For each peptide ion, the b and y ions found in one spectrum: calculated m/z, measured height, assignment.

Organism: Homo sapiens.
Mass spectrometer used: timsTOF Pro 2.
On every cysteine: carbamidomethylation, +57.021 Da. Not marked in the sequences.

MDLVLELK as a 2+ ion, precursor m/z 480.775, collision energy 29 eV
247.075	53	b2+
260.197	46	y2+
360.159	26	b3+
389.239	54	y3+
459.227	4	b4+
502.324	64	y4+
572.311	20	b5+
601.392	86	y5+
714.476	46	y6+
829.503	100	y7+

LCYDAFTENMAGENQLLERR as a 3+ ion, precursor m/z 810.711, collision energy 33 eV
274.122	37	b2+
437.185	32	b3+
460.263	39	y3+
552.212	30	b4+
623.249	24	b5+
658.841	30	y11++
715.862	44	y12++
770.318	14	b6+
780.383	59	y13++
830.907	65	y14++
871.365	22	b7+
904.441	62	y15++
928.532	33	y7+
939.960	100	y16++
997.473	29	y17++
1079.005	28	y18++
1159.020	29	y19++
1430.717	25	y12+

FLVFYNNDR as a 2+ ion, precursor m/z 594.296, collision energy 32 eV
261.160	69	b2+
360.228	33	b3+
404.189	31	y3+
518.232	17	y4+
681.295	97	y5+
828.363	100	y6+
927.432	37	y7+
1040.516	21	y8+

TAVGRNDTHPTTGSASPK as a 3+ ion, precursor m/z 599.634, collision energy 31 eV
423.222	14	y9++
476.733	78	b9++
489.267	82	y5+
542.275	20	y11++
546.288	72	y6+
599.326	100	b6+
647.336	88	y7+
654.818	76	b13++
714.353	81	b7+
733.853	66	b15++
748.384	34	y8+
763.371	58	y15++
777.369	73	b16++
812.906	65	y16++
815.401	72	b8+
825.895	85	b17++
845.436	97	y9+
952.460	60	b9+